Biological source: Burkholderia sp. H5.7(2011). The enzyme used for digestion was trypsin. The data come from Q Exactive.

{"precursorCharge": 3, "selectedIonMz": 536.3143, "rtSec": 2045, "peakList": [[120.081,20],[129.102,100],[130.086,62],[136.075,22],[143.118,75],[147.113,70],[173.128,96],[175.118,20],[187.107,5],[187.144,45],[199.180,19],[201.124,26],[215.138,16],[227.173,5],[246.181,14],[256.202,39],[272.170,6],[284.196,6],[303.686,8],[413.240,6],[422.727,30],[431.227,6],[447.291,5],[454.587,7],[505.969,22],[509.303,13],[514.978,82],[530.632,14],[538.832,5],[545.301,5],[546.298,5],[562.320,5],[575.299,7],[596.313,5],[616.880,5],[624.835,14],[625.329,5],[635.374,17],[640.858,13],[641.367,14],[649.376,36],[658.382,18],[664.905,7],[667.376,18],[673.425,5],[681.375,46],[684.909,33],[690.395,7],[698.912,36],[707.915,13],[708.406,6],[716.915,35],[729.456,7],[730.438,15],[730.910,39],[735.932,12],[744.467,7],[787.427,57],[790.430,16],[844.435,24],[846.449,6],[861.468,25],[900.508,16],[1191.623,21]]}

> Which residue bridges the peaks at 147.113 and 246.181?
The gap comes to 99.068. The residue that fits is valine (V), residue mass 99.068.

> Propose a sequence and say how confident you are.
M[Oxidation]NLRPLHDRVIVK (secure, 99%)

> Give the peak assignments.
y1 147.113, y2 246.181, y6 729.456, y9++ 538.832, y10++ 616.880, y11++ 673.425, y12++ 730.438, b9++ 575.299, b10++ 624.835, b11++ 681.375, b12++ 730.910, y1-H2O 129.102, y1-NH3 130.086, y11-NH3++ 664.905, b7-NH3++ 431.227, precursor-CH4SO+++ 514.978, precursor-NH3+++ 530.632
Probable co-eluting peptide: TVTLSGSVADLDTKAK, 3+, precursor 535.96. Ions: b2 201.124, y4 447.291, y5 562.320, y7 790.430, y8 861.468, y12 1191.623